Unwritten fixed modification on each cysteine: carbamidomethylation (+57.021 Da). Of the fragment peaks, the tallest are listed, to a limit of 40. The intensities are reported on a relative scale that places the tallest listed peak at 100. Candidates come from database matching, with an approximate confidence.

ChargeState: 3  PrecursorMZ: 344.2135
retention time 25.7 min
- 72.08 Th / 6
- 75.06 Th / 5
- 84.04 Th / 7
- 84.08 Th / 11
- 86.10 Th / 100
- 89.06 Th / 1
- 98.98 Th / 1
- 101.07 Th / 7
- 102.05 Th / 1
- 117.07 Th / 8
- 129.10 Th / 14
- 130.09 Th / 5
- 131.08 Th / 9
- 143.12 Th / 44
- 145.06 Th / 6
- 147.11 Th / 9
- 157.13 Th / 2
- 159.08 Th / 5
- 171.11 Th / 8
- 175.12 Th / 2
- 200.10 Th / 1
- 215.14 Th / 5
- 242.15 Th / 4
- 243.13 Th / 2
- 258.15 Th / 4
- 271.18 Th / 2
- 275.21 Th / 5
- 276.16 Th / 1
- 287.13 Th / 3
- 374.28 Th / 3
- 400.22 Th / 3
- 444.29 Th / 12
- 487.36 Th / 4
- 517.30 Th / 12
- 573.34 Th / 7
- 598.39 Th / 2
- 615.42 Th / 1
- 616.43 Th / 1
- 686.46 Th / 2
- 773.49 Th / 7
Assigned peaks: 72.08: immonium V, 84.04: immonium Q-17, 84.08: immonium K-17, 86.10: immonium L/I, 101.07: immonium Q, 117.07: a2, 129.10: y1-18, 130.09: y1-17, 131.08: internal-SA-28, 143.12: internal-GI-28, 145.06: b2, 147.11: y1, 159.08: internal-SA, 171.11: internal-GI, 200.10: internal-AQ, 242.15: internal-QL, 258.15: b3, 275.21: y2, 287.13: internal-SAQ, 374.28: y3, 400.22: internal-ISAQ, 487.36: y4, 598.39: y5-17, 615.42: y5, 686.46: y6, 773.49: y7
Rank 1: SGISAQLVKK
Chance of being right: 99%
Alternatives: nothing close
Precursor error: +0.4 ppm | Intensity explained: 83% | Backbone bonds with an ion: 8 of 9 | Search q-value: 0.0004 | Stretches of unproven order: S1-G2

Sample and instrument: Conditions of this sample: organism: Helicobacter pylori. Digestion: trypsin.